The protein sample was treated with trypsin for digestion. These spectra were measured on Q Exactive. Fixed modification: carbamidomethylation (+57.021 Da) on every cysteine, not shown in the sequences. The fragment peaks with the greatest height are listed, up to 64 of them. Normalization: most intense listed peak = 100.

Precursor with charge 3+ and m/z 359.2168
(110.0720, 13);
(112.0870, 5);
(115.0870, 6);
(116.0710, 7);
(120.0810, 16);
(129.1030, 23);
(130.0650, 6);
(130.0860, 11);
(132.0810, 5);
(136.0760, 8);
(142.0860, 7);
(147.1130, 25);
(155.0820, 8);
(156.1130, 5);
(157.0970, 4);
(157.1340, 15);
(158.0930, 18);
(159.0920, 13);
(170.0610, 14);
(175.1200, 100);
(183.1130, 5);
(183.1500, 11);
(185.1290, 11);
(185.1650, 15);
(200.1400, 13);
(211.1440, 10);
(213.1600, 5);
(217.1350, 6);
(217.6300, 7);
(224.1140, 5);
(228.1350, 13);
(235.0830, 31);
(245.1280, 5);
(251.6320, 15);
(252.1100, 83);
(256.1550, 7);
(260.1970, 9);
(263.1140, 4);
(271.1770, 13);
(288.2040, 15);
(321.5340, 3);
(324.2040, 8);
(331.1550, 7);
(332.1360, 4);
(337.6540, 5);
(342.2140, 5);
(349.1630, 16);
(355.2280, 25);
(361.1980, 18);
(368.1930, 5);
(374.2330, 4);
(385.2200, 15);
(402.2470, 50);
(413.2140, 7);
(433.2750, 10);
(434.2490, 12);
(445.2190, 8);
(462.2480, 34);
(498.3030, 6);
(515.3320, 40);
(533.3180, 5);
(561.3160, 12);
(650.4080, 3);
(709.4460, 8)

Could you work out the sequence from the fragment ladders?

Neutral precursor mass: 1074.629 Da, from m/z 359.2168 at charge 3+.

y series, read from the C-terminus, beginning at water plus a proton (19.018):
y1 175.1200: +156.1022 = R
y2 288.2040: +113.0840 = L/I
y3 402.2470: +114.0430 = N
y4 515.3320: +113.0850 = L/I
Delta (MH+ - last y): 560.30 = an unassigned stretch

b ions, from the N-terminus, starting at a proton (1.007):
b2 252.1100: +251.1027 = a gap, perhaps H + N
b3 349.1630: +97.0530 = P
b4 462.2480: +113.0850 = L/I
b5 561.3160: +99.0680 = V

Reading, N- to C-terminus: [251.1027]PLVLNLR (unresolved stretches are given as masses). L is written for L/I.

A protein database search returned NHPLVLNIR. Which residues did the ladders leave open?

The gap of 251.1027 is NH, calculated 251.102.
Whole peptide: calculated 1074.630 Da, measured 1074.629.

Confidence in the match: 0.99
Assigned peaks: y1 +R = 175.1200, y2 +I = 288.2040, y3 +N = 402.2470, y4 +L = 515.3320, b2 +NH = 252.1100, b3 +P = 349.1630, b4 +L = 462.2480, b5 +V = 561.3160, y1-NH3 = 158.0930, y2-NH3 = 271.1770, y3-NH3 = 385.2200, y4-NH3 = 498.3030, b2-NH3 = 235.0830, b3-H2O = 331.1550, b3-NH3 = 332.1360, b4-NH3 = 445.2190, a2 = 224.1140, a4 = 434.2490, a5 = 533.3180, int PL-CO = 183.1500, int LV-CO = 185.1650, int LN-CO = 200.1400, int PL = 211.1440, int LV = 213.1600, int LN = 228.1350, H immonium = 110.0720, R-NH3 immonium = 112.0870